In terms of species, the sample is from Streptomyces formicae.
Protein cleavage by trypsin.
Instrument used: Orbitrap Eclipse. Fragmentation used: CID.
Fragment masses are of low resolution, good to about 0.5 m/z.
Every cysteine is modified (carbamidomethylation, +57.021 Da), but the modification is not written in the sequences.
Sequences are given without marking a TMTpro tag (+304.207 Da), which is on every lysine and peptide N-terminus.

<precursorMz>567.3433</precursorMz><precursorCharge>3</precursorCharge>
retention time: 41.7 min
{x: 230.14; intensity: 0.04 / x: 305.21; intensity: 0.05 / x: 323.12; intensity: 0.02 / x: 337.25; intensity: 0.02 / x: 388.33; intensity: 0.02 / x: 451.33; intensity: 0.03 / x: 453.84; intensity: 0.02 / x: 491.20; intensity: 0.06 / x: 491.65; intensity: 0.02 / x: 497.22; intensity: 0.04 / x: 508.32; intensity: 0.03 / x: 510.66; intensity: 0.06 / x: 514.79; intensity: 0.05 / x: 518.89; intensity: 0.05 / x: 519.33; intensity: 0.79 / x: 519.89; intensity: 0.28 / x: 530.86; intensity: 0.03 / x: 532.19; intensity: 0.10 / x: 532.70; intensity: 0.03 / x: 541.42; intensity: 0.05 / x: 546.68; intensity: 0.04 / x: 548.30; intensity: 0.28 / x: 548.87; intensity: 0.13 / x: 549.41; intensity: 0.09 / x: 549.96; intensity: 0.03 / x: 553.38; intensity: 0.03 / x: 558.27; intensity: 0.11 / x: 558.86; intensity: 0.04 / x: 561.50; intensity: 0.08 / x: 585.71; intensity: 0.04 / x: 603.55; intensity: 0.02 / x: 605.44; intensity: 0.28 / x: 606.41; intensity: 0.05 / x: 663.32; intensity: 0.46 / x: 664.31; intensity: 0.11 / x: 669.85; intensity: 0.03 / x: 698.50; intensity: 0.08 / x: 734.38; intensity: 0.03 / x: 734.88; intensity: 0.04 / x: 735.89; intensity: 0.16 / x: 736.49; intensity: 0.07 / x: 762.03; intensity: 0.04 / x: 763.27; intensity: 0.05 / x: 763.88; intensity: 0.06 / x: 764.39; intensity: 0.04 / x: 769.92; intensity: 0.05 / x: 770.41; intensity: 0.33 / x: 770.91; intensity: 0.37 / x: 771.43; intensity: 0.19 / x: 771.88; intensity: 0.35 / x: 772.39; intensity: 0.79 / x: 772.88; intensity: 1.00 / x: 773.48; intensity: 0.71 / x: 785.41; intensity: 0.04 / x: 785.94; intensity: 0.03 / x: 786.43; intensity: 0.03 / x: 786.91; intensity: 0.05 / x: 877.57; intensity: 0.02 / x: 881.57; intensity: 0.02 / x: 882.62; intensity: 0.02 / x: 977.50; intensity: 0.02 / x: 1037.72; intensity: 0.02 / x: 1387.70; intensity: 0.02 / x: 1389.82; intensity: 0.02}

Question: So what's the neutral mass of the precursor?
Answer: 1699.008 Da; that is (m/z − 1.00728) times 3.

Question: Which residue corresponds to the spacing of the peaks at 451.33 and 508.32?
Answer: The peaks are 56.99 apart, matching glycine (G) with residue mass 57.02.

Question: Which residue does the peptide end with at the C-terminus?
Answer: That is lysine (K).

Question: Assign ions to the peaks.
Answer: 451.33: y1 +K, 508.32: y2 +G, 1037.72: y4 +KP, 519.33: y4^2, 669.85: y7^2 +EGD, 491.20: b2 +GE, 663.32: b4 +GD, 323.12: b4-H2O^2, 548.30: b3 or b5^2, 605.44: y3 or y6^2, 561.50: precursor-H2O^3, 664.31: b4+i

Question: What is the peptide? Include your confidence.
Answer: GEGDKPGK
Confidence: 99%

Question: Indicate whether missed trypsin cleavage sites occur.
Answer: None.

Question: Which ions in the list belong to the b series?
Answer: b2 and b4.

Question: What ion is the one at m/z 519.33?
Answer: The ion y4^2 gives the peak at m/z 519.33; it corresponds to the last 4 residues (KPGK), charge 2+.